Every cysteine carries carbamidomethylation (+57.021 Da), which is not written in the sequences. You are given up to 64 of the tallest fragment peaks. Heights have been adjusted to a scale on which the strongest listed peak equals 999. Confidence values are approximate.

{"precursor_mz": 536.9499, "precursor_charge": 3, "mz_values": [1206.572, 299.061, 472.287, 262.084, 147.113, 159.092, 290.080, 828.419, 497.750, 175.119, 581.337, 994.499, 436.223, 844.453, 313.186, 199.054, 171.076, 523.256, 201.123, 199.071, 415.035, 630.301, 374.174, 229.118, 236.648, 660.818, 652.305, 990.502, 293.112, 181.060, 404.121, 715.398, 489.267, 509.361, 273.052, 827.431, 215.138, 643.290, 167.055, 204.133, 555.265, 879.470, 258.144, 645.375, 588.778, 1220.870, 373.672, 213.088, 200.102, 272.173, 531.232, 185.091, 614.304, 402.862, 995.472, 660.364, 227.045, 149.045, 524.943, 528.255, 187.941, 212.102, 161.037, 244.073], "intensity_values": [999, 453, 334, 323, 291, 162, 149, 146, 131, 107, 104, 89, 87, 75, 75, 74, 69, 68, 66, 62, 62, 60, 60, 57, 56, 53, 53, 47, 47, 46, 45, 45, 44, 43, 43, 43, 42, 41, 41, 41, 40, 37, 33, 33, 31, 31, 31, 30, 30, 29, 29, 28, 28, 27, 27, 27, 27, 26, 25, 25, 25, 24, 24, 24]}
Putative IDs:
  TGVHQPLDTSTPVTR (90%)
Modifications: none; Theoretical neutral mass: 1607.8267 Da; Intensity explained: 12%; Bond coverage: 5 of 14; Protein: Sun domain-containing protein 1 (sun-1, Q20924)
Assigned peaks:
175.12 → y1
472.29 → y4
236.65 → y4++
660.36 → y6
258.14 → b3
523.26 → b5
715.40 → b7-H2O

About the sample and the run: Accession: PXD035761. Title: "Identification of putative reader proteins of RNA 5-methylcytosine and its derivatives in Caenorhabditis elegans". Sample source (organism): Caenorhabditis elegans. Recorded for this sample: material: whole worm lysate, RNA bait pulldown; time: gravid adult; medium: NGM plates with E. coli HB101. Peptides were generated by digestion with trypsin. Acquisition instrument: Q Exactive. Charge deconvolution was applied to those fragments whose charge was readable.